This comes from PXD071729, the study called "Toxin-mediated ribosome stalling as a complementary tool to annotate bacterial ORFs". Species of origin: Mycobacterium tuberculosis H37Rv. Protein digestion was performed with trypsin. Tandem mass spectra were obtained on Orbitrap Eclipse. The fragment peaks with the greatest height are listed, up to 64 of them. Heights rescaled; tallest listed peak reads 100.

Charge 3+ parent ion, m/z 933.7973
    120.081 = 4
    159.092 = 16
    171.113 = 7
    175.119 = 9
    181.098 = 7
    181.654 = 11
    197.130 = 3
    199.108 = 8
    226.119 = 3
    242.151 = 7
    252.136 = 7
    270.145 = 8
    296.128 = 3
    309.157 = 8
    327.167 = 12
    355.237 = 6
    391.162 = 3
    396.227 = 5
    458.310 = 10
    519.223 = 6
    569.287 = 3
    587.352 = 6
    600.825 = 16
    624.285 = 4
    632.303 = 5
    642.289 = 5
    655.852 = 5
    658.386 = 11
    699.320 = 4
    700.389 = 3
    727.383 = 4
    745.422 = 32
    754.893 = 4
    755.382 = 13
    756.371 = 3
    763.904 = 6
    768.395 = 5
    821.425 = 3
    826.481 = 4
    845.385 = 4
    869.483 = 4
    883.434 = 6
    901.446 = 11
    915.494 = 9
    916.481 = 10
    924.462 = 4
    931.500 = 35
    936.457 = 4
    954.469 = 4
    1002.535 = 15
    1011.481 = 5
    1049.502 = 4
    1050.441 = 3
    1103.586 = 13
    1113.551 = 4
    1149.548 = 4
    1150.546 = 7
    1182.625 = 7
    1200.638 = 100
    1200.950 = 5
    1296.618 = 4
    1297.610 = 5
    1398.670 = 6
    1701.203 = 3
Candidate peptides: {"ADWPTALGAAGFDPTQPTAWSAEGLLR": "firm"}
Chemical formula: C127H187N33O39
Calculated mass: 2798.3664 Da
Matched intensity: 73%
Source protein: Putative S-adenosyl-L-methionine-dependent methyltransferase Rv0726c (Rv0726c, P9WFI7)
Taxon: Mycobacterium tuberculosis
Order not fixed by the main ion series: A1-A6, G8-A9, P14-Q16, G24-L26
Annotation: y11 = 1200.638, y8 = 931.500, y7 = 745.422, y11²⁺ = 600.825, immonium W = 159.092, y9 = 1002.535, y10 = 1103.586, b7 = 755.382, int. PTQ = 327.167, y6 = 658.386, y4 = 458.310, y1 = 175.119, int. PT = 199.108, int. PTQ-H2O = 309.157, int. PTA = 270.145, int. LG = 171.113, int. ALG = 242.151, y11-H2O = 1182.625, int. PTA-H2O = 252.136, int. PT-H2O = 181.098, b9 = 883.434, y14²⁺ = 763.904, y5 = 587.352, b6 = 642.289, b11 = 1011.481, y12-H2O²⁺ = 655.852, b10-H2O = 936.457, y14-H2O²⁺ = 754.893, b10 = 954.469, immonium F = 120.081, a7 = 727.383, b6-H2O = 624.285, y15²⁺ = 821.425, int. AGFD = 391.162, int. QP = 226.119